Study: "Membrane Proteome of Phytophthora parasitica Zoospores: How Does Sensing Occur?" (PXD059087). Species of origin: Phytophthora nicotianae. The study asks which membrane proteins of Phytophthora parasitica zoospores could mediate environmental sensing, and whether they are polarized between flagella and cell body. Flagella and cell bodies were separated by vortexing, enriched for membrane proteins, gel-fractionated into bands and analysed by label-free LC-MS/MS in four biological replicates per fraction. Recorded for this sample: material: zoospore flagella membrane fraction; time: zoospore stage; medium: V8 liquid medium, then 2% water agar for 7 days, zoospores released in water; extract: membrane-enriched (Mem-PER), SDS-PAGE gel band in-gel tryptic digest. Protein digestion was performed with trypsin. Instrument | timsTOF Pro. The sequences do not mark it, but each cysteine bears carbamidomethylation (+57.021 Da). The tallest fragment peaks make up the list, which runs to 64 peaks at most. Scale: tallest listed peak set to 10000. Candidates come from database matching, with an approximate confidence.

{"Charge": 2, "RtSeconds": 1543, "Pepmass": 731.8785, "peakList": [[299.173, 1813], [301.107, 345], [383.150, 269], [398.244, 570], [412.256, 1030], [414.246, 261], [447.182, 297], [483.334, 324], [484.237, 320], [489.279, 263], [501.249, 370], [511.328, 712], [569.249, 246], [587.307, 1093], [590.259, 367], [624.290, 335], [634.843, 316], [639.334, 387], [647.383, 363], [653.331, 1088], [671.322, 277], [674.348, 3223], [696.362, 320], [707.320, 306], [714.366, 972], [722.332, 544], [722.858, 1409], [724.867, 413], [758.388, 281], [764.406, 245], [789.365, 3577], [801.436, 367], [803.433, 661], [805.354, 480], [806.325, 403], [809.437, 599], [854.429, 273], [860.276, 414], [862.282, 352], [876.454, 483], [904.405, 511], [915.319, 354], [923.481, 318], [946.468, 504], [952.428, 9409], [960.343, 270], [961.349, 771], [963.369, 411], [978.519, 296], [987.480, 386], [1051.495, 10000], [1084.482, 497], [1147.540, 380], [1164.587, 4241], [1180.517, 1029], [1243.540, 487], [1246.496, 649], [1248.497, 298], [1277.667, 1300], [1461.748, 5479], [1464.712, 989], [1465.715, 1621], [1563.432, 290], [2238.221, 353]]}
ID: GQLIVYDSPVEDK [high]
Error: +5.0 ppm
Bonds covered: 7 of 12
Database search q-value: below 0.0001
Protein's organism: Phytophthora nicotianae
Measured neutral mass: 1461.742 Da
Peaks accounted for: y_5 at 587.307; y_6 at 674.348; y_7 at 789.365; y_8 at 952.428; y_9 at 1051.495; y_10 at 1164.587; y_11 at 1277.667; y_11^2 at 639.334; b_3 at 299.173; b_4 at 412.256; b_5 at 511.328; b_8 at 876.454; y_10-NH3 at 1147.540; a_5 at 483.334